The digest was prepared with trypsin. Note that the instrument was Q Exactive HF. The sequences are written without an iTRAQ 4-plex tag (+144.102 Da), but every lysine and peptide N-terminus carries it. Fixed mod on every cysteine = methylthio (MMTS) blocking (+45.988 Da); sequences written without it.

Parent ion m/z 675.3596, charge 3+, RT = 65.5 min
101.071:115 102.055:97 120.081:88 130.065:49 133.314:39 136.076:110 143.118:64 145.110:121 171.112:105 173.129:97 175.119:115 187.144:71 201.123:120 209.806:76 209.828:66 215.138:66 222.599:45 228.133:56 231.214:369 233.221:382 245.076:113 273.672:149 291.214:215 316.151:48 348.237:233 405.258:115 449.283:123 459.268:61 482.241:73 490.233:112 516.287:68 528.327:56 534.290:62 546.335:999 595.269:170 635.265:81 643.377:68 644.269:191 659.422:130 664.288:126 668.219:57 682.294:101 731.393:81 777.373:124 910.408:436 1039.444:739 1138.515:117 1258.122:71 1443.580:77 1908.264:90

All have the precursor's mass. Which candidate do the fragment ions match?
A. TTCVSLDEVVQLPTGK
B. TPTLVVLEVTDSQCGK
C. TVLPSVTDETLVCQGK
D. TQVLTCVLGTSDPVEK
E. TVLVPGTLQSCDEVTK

A. b and y ions with a match: 11 for A, 2 for B, 2 for C, 2 for D and 1 for E.

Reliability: 99%
Peak annotations: 101.071 = immonium Q | 102.055 = immonium E | 145.110 = intact tag | 173.129 = int SL-28 | 201.123 = int SL | 228.133 = int VQ | 245.076 = int DE | 273.672 = y4^2 | 291.214 = y1 | 316.151 = int SLD | 348.237 = y2 | 449.283 = y3 | 528.327 = y4-18 | 546.335 = y4 | 595.269 = b4 | 659.422 = y5 | 664.288 = b5-18 | 682.294 = b5 | 777.373 = b6-18 | 910.408 = b7 | 1039.444 = b8 | 1138.515 = b9